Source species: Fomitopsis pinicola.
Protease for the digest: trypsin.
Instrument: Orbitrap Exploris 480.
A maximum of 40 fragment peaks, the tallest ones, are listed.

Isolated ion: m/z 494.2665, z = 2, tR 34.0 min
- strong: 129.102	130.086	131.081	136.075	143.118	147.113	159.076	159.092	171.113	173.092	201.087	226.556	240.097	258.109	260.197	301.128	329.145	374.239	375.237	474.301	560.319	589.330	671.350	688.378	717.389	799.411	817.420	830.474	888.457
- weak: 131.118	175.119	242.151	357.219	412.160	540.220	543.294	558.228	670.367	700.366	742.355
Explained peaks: 129.102 [y1-H2O]; 130.086 [y1-NH3]; 143.118 [a2]; 147.113 [y1]; 159.092 [imm W]; 171.113 [b2]; 173.092 [int AE-CO]; 201.087 [int AE]; 240.097 [int EQ-H2O]; 258.109 [int EQ]; 260.197 [y2]; 301.128 [int WN]; 329.145 [int AEQ]; 374.239 [y3]; 543.294 [y4-NH3]; 558.228 [int EQWN]; 560.319 [y4]; 671.350 [y5-NH3]; 688.378 [y5]; 799.411 [y6-H2O]; 817.420 [y6]; 888.457 [y7]
Possible identities:
1) VAEQWNIK, 0.99
Molecular formula: C45H70N12O13 | Intensity explained: 69% | Cleavages seen: 7 of 7 | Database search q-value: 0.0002
Probable second peptide in the scan: SALQDVVTR, 2+, precursor 494.77. Ions: 159.076 [b2]; 175.119 [y1]; 375.237 [y3]; 474.301 [y4]; 589.330 [y5]; 717.389 [y6]; 830.474 [y7]